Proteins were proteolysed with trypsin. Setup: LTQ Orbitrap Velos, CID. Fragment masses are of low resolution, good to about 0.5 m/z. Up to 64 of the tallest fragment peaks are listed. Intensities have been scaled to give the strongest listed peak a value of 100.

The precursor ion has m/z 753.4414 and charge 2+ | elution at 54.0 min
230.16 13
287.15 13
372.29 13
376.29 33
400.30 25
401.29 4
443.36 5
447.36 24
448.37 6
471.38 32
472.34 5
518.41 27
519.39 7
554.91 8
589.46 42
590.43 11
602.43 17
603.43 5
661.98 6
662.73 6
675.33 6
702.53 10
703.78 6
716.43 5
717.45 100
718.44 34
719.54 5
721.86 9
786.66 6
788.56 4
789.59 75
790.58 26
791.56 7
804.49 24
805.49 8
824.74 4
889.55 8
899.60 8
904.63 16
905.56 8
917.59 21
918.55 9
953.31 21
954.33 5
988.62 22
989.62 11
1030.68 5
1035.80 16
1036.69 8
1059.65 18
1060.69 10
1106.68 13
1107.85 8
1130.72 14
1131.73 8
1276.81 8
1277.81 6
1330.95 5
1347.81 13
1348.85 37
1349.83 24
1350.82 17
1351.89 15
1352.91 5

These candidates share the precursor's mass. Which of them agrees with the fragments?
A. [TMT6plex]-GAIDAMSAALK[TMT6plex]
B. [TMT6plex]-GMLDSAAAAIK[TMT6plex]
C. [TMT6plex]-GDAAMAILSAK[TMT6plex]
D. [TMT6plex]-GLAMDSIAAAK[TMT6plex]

Answer: D, [TMT6plex]-GLAMDSIAAAK[TMT6plex]. The number of matched b and y ions is 8 for A, 5 for B, 6 for C and 19 for D.

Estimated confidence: 0.99
Labelled peaks:
b1	287.15
a2	372.29
y1	376.29
b2	400.30
b2 M+1	401.29
a3	443.36
y2	447.36
y2 M+1	448.37
b3	471.38
b3 M+1	472.34
y3	518.41
y3 M+1	519.39
y4	589.46
y4 M+1	590.43
b4	602.43
b4 M+1	603.43
y5	702.53
b5	717.45
b5 M+1	718.44
y6	789.59
y6 M+1	790.58
b6	804.49
b6 M+1	805.49
a7	889.55
b7-H2O	899.60
y7	904.63
y7 M+1	905.56
b7	917.59
b7 M+1	918.55
b8	988.62
b8 M+1	989.62
y8	1035.80
y8 M+1	1036.69
b9	1059.65
b9 M+1	1060.69
y9	1106.68
y9 M+1	1107.85
b10	1130.72
b10 M+1	1131.73